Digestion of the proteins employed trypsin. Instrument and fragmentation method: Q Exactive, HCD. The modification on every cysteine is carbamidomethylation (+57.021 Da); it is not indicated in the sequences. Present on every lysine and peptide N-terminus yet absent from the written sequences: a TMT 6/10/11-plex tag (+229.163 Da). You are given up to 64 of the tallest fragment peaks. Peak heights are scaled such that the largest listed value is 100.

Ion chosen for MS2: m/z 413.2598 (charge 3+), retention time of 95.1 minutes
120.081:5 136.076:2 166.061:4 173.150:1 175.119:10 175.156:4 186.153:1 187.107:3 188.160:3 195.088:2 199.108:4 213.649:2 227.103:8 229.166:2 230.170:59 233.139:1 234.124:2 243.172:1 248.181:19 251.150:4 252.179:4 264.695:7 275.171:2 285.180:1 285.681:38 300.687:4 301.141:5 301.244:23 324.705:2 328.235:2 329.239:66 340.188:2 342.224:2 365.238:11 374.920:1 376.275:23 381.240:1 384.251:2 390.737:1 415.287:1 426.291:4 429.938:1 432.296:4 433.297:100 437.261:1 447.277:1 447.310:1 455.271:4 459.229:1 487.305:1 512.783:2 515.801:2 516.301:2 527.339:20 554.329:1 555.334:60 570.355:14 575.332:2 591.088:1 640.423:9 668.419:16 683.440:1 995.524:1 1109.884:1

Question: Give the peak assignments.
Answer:
| m/z | ion |
|---|---|
| 376.275 | y1 +K |
| 433.297 | y2 +G |
| 570.355 | y3 +H |
| 285.681 | y3²⁺ |
| 683.440 | y4 +L |
| 342.224 | y4²⁺ |
| 455.271 | y6²⁺ +PE |
| 329.239 | b1 +V |
| 426.291 | b2 +P |
| 555.334 | b3 +E |
| 668.419 | b4 +L |
| 415.287 | y2-H2O |
| 301.244 | a1 |
| 527.339 | a3 |
| 640.423 | a4 |
| 195.088 | int HG |
| 199.108 | int PE-CO |
| 227.103 | int PE |
| 251.150 | int LH |
| 340.188 | int PEL |
| 230.170 | whole tag |

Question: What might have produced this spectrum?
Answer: VPELHGK (very strong)

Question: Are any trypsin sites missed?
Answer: No.

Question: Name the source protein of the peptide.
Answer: Embigin (EMB, Q6PCB8), residues 158 to 164.

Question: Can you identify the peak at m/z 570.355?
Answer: m/z: 570.355 | Ion: y3 | Description: the last 3 residues (HGK), charge 1+

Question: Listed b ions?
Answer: b1, b2, b3 and b4.